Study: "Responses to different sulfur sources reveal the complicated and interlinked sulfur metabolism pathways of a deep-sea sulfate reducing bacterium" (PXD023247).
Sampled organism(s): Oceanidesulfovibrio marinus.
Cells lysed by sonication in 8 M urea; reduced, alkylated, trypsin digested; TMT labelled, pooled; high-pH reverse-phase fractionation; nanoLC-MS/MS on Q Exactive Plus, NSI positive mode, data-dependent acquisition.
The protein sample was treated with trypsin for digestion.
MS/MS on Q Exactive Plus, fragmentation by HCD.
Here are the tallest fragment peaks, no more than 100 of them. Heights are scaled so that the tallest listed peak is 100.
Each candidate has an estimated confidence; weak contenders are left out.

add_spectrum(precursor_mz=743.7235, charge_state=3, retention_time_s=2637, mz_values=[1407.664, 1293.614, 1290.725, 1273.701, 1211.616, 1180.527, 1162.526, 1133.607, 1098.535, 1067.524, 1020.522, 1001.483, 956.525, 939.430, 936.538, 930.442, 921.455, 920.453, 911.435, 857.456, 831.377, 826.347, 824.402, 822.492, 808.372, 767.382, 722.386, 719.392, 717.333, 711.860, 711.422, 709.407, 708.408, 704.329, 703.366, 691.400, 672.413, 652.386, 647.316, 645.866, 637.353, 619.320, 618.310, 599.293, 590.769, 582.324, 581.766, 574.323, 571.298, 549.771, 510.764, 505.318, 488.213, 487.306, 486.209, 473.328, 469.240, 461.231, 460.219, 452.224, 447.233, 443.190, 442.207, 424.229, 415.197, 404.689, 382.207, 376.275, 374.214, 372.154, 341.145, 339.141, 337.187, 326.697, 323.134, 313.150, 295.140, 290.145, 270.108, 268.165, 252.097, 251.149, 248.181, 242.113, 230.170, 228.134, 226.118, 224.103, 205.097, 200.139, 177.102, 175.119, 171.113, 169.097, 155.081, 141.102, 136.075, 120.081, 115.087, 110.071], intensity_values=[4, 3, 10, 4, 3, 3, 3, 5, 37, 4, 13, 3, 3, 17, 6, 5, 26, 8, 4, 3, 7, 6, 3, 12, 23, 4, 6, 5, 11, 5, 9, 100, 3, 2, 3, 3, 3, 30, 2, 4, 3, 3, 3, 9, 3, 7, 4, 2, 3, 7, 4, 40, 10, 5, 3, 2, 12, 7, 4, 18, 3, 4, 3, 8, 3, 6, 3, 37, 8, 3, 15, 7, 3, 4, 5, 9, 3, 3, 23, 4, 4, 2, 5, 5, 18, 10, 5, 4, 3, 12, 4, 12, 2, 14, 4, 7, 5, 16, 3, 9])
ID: DGPAFGGSHIPGSLNIGFEK(tmt)
Confidence: confident
Chemical formula: C98[13C]4H154N25[15N]O30
Precursor error: +2.6 ppm
Measured neutral mass: 2228.149 Da
Residues the ladder does not order: D1-P3, G6-H9, P11-S13
Annotated peaks: 110.07 immonium H, 120.08 immonium F, 141.10 int. PA-CO, 155.08 int. GP, 169.10 int. PA, 171.11 int. IG, 177.10 int. FG-CO, 200.14 int. LN-CO, 205.10 int. FG, 226.12 int. GPA, 228.13 int. LN, 230.17 whole tag, 242.11 a3+, 251.15 int. HI, 252.10 b3-H2O+, 268.17 int. IPG, 270.11 b3+, 313.15 a4+, 323.13 b4-H2O+, 326.70 y3++, 339.14 int. GGSH, 341.15 b4+, 376.28 y1+, 460.22 a5+, 469.24 int. PGSLN, 487.31 y2-H2O+, 488.21 b5+, 505.32 y2+, 581.77 b13-H2O++, 582.32 int. PGSLNI, 590.77 b13++, 637.35 y10-NH3++, 645.87 y10++, 647.32 b14++, 652.39 y3+, 691.40 y4-H2O+, 704.33 b15++, 709.41 y4+, 822.49 y5+, 826.35 b9+, 911.44 a10+, 936.54 y6+, 939.43 b10+, 1162.53 b13-H2O+, 1180.53 b13+, 1273.70 y10-NH3+, 1290.73 y10+, 1293.61 b14+, 1407.66 b15+